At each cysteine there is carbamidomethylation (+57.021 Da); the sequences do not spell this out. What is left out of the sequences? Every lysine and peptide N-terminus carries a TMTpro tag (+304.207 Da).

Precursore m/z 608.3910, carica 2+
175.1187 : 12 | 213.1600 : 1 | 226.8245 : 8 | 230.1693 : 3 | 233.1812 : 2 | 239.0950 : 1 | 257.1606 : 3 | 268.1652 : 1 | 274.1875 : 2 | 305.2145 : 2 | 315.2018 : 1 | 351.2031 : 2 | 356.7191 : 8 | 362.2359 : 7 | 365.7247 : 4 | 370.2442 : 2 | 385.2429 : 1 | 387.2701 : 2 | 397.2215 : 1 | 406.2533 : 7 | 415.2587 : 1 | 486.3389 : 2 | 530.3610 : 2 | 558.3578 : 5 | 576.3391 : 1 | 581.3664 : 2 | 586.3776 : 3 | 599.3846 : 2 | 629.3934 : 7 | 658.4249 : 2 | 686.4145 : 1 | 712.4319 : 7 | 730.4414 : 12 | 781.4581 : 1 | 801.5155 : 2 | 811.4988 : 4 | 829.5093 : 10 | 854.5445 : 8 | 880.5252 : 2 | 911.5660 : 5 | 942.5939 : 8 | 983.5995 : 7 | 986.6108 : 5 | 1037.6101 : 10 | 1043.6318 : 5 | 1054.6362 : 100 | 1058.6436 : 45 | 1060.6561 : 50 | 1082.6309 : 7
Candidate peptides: {"GPVATVLVR": 0.99}
Elemental formula: C49[13C]7H99N13[15N]2O14 | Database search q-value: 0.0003
Fragment matches:
730.4414: b5
175.1187: y1
829.5093: b6
942.5939: b7
854.5445: y8
629.3934: b4
712.4319: b5-H2O
362.2359: b1
558.3578: b3
811.4988: b6-H2O
257.1606: y2-NH3
387.2701: y3
658.4249: y6
370.2442: y3-NH3
305.2145: intact tag
274.1875: y2
530.3610: a3
486.3389: y4
599.3846: precursor-H2O++
581.3664: internal PVATVL
801.5155: a6
268.1652: internal PVA
385.2429: internal ATVL

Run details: Enzyme: trypsin. MS/MS acquired on Orbitrap Fusion Lumos.